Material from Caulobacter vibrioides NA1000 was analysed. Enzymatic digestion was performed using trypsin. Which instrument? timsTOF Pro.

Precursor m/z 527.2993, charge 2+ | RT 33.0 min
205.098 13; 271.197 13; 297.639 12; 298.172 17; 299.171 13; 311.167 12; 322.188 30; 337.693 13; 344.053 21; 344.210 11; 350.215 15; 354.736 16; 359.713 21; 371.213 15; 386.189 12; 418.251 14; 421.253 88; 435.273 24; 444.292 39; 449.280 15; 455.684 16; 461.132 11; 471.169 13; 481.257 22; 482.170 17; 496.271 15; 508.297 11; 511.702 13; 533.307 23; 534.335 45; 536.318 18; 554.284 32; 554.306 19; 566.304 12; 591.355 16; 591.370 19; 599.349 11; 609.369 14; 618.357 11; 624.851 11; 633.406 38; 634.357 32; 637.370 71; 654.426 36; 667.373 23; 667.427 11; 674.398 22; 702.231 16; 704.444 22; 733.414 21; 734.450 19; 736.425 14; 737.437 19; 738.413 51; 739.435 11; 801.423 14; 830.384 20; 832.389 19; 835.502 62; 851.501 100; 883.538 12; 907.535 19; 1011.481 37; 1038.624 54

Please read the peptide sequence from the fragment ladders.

The neutral mass is 1052.584 Da for the 2+ precursor at m/z 527.2993.

Take water plus a proton (19.018) as the start and read the y series from the C-terminus:
y? 554.284: +535.266 = a gap, not read here
y? 667.373: +113.089 = L/I
y? 738.413: +71.040 = A
y? 851.501: +113.088 = L/I
From the final y ion to the full peptide (MH+): 202.09 = maybe A + M, or T + T; order not shown

b ions, from the N-terminus, starting at a proton (1.007):
b? 637.370: +636.363 = a gap, not read here
b? 736.425: +99.055 = V
b? 835.502: +99.077 = V
Subtracting water and the last b ion from MH+: 200.08 = maybe A + E; order not shown

Joining the ladders at b 637.370 and y 554.284: 137.06 = H

Reading, N- to C-terminus: <202.09>LALHVV<200.08> (unresolved stretches are given as masses). Mass does not tell L from I, so L stands for either.

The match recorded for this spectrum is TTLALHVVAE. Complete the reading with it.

TT weighs 202.095, for the gap of 202.09.
AE weighs 200.080, for the gap of 200.08.
The peptide's calculated mass is 1052.587 Da.

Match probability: 0.99
Ion assignments:
mz,ion
554.284,y5
667.373,y6
738.413,y7
851.501,y8
637.370,b6
736.425,b7
835.502,b8
418.251,b8++
298.172,b3-H2O
359.713,b7-H2O++
609.369,a6
322.188,internal-ALH
350.215,internal-LHV
421.253,internal-ALHV
435.273,internal-LALH